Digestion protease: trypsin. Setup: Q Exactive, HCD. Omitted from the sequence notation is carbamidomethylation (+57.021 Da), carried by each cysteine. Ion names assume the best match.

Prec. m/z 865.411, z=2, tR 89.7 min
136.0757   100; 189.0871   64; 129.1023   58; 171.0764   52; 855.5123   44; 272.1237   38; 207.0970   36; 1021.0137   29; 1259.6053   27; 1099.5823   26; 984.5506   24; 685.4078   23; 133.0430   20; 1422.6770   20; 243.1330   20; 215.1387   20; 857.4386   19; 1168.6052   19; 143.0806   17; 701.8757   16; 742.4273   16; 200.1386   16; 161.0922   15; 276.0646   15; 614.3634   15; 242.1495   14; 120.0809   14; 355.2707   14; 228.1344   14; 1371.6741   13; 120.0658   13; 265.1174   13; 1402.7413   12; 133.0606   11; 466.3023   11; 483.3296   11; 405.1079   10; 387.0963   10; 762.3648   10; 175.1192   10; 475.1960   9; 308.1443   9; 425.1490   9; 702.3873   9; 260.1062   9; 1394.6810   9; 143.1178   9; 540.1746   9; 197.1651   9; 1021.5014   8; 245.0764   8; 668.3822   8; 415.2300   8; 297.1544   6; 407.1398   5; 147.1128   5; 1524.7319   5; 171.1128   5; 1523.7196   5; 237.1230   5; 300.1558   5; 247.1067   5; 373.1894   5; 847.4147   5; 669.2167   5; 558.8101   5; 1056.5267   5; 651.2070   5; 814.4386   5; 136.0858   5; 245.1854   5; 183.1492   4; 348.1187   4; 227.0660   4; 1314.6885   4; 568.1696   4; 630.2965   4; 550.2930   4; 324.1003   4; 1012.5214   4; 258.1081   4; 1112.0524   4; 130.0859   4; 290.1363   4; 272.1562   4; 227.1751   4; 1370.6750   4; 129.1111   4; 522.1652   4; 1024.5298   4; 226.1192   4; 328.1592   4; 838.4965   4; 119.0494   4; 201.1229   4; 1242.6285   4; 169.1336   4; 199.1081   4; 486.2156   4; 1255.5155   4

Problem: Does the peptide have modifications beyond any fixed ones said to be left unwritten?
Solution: No.

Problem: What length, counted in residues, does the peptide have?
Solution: The peptide is 15 residues long.

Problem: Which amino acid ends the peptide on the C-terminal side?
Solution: That is threonine (T).

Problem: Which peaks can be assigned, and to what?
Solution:
y1	120.0658
y2	207.0970
y3	308.1443
b3	355.2707
b4	483.3296
b5	614.3634
b6	685.4078
b7	742.4273
b8	855.5123
b9	984.5506
b10	1099.5823
b10(2+)	550.2930
b11	1259.6053
b12	1422.6770
b13	1523.7196
b13(2+)	762.3648
y2-18	189.0871
y3-18	290.1363
b4-17	466.3023
b6-17	668.3822
a12	1394.6810
internal AGI	242.1495
internal MAG	260.1062
internal GIE	300.1558
internal LQM	373.1894
internal EDC-18	387.0963
internal EDC	405.1079
internal CYT-18	407.1398
internal CYT	425.1490
internal DCYT	540.1746
internal EDCY	568.1696
imm. C(cam)	133.0430
imm. Y	136.0757
b13 iso1	1524.7319

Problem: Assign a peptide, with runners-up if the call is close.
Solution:
1) KLLQMAGIEDCYTST - 99%

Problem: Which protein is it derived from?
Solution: Small ribosomal subunit protein uS5 (NEMVEDRAFT_v1g178799, A7RJJ7), residues 196 to 210.